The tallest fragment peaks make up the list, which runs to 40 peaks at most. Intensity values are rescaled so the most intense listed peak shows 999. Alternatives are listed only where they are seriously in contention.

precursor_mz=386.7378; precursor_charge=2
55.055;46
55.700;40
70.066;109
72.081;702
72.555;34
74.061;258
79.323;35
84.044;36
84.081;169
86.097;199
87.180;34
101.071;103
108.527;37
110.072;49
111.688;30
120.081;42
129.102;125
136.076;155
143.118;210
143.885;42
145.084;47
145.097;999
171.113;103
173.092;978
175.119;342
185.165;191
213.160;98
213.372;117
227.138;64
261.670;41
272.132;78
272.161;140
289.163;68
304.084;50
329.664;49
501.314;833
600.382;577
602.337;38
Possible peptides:
1. TAVLVNR 0.80
What each peak is: 72.081: Imm-V | 74.061: a1 | 86.097: Imm-L/I | 143.118: int. AV-CO | 145.097: a2 | 171.113: int. AV | 173.092: b2 | 175.119: y1 | 185.165: int. VL-CO | 213.160: int. VL | 272.132: y2-NH3 | 272.161: b3 | 289.163: y2 | 501.314: y4 | 600.382: y5

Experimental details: The sample was taken from Maribacter sp. MAR_2009_72. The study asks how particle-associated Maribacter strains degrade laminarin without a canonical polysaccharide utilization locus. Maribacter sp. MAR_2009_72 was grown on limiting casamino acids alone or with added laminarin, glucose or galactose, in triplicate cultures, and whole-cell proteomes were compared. Recorded for this sample: strain: MAR_2009_72 (DSM 29384); material: cells; medium: HaHa_100V with 0.3 g/L casamino acids; treatment: galactose; dose: 2 g/L; time: harvest at OD600 0.25. The digest was prepared with trypsin. Mass spectrometer Q Exactive HF, fragmentation HCD.